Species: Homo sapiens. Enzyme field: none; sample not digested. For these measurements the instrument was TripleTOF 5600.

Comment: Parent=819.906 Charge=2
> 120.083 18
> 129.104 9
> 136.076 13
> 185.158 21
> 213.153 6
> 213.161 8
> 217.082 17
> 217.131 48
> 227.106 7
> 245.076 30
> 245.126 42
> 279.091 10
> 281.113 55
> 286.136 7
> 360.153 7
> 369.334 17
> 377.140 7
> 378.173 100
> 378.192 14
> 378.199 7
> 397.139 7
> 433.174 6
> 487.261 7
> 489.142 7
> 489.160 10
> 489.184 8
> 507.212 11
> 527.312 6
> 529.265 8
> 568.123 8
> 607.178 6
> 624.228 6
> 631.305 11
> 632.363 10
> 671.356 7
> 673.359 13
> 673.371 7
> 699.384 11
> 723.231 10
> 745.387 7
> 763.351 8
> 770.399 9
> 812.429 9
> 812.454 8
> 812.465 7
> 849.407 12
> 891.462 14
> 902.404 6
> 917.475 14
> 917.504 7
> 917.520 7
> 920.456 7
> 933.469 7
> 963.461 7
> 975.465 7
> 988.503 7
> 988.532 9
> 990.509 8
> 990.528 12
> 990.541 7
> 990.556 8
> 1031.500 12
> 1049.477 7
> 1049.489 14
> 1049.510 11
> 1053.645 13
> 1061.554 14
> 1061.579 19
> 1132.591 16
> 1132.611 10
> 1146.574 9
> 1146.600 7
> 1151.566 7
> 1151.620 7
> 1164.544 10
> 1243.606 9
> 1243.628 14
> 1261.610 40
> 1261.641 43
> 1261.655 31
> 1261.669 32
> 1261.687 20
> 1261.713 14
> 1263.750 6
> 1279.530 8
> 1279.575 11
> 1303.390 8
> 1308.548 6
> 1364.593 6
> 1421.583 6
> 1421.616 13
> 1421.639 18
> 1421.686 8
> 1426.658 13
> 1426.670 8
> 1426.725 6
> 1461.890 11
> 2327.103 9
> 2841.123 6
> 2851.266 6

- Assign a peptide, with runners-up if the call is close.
  VLFDNSSKVAAEPFD
Confidence: 99%

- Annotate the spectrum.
  281.113: y2+
378.173: y3+
507.212: y4+
963.461: y9+
1164.544: y11+
1279.575: y12+
1426.658: y13+
213.161: b2+
763.351: b7+
891.462: b8+
990.528: b9+
1061.554: b10+
1132.591: b11+
1261.641: b12+
360.153: y3-H2O+
487.261: b9-NH3++
1243.628: b12-H2O+
120.083: Imm-F